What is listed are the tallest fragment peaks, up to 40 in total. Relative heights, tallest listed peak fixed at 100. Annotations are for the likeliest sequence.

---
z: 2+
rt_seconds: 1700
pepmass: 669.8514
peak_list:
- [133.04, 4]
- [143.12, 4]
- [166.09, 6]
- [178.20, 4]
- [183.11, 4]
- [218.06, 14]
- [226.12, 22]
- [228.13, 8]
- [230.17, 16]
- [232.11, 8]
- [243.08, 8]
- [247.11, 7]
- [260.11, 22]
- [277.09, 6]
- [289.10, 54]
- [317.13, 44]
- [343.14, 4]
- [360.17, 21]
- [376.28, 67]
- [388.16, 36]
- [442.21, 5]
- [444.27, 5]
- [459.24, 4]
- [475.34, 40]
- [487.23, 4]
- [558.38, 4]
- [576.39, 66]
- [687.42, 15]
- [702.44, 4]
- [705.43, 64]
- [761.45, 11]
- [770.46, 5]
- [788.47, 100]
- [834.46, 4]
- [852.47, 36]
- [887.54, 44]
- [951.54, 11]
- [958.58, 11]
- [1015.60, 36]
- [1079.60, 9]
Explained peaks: 376.28 (y1 +K[+229.1629]) | 475.34 (y2 +V) | 576.39 (y3 +T) | 705.43 (y4 +E) | 852.47 (y5 +M[+15.9949]) | 951.54 (y6 +V) | 1079.60 (y8 +GA) | 260.11 (b2 +VC[+57.0215]) | 317.13 (b3 +G) | 388.16 (b4 +A) | 487.23 (b5 +V) | 558.38 (y3-H2O) | 687.42 (y4-H2O) | 788.47 (y5-CH4SO) | 834.46 (y5-H2O) | 887.54 (y6-CH4SO) | 958.58 (y7-CH4SO) | 1015.60 (y8-CH4SO) | 232.11 (a2) | 360.17 (a4) | 459.24 (a5) | 218.06 (C[+57.0215]G internal) | 228.13 (GAV internal) | 247.11 (VM[+15.9949] internal) | 277.09 (M[+15.9949]E internal) | 289.10 (C[+57.0215]GA internal) | 133.04 (immonium C(cam)) | 230.17 (tag ion)
Candidate sequences:
1. VC[+57.0215]GAVM[+15.9949]ETVK[+229.1629]: 99%
Precursor error: -0.3 ppm
Matched intensity: 90%
Bonds covered: 8 of 9
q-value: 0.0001
Protein: 5-aminolevulinate synthase, non-specific, mitochondrial (Alas1, Q8VC19)
Location: 264-273
Measured neutral mass: 1337.688 Da

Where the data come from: Species sampled: Mus musculus. Conditions of this sample: run type: fraction series; material: liver; genotype: Hlcs floxed; time: 24 h fasted; tmt mix: eGFP-injected control and iCre-injected Hlcs liver knockout; fraction: 9. The digest was prepared with trypsin. Run on Orbitrap Fusion Lumos, fragmented with HCD.